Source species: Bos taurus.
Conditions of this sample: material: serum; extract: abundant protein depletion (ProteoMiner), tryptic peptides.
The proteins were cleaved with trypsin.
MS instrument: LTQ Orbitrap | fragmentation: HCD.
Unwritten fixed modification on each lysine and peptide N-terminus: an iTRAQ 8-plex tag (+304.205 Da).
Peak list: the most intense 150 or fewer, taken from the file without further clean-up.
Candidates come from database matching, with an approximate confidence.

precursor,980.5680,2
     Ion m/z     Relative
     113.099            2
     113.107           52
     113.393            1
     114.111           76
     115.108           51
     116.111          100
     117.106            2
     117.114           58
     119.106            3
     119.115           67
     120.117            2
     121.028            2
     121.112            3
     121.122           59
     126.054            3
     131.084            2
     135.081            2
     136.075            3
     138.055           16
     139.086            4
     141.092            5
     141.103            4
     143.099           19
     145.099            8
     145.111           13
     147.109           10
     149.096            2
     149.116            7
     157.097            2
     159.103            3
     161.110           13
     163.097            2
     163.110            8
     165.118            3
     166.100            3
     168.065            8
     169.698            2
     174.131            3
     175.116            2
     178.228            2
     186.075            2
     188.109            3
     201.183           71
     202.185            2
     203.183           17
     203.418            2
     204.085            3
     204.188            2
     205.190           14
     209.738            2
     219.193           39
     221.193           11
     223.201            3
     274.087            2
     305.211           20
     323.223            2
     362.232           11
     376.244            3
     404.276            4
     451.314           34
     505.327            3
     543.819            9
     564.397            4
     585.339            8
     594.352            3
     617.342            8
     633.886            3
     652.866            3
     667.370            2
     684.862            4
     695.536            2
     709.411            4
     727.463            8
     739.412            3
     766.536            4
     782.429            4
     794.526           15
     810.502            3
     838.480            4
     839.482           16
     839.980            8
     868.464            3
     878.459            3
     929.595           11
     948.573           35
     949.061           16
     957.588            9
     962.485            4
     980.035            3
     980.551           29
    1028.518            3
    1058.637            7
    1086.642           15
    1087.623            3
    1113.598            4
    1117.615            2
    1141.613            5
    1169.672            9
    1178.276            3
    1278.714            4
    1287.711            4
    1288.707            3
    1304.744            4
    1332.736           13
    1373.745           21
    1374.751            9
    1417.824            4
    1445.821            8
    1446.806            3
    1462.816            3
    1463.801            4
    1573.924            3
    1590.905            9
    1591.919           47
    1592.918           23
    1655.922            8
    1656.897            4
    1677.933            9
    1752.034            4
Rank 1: GKYEM[Oxidation]YLK (0.99)
Modified residues: oxidation on M5
Molecular formula: C69[13C]21H146N19[15N]3O23S
Error: -2.7 ppm
Explained intensity: 49%
Source protein: Inter-alpha-trypsin inhibitor heavy chain H3 (ITIH3, P56652)
Position in protein: 165-172
Species: Bos taurus
Peaks accounted for:
113.11	tag reporter
114.11	tag reporter
115.11	tag reporter
116.11	tag reporter
117.11	tag reporter
117.11	tag reporter
119.11	tag reporter
119.12	tag reporter
120.12	tag reporter
121.11	tag reporter
121.12	tag reporter
136.08	imm(Y)
305.21	whole tag
362.23	b1
451.31	y1
543.82	b4++
564.40	y2
617.34	b5++
727.46	y3
766.54	a2
794.53	b2
929.60	a3
957.59	b3
1058.64	a4
1086.64	b4
1169.67	b5-CH4SO
1332.74	b6-CH4SO
1445.82	b7-CH4SO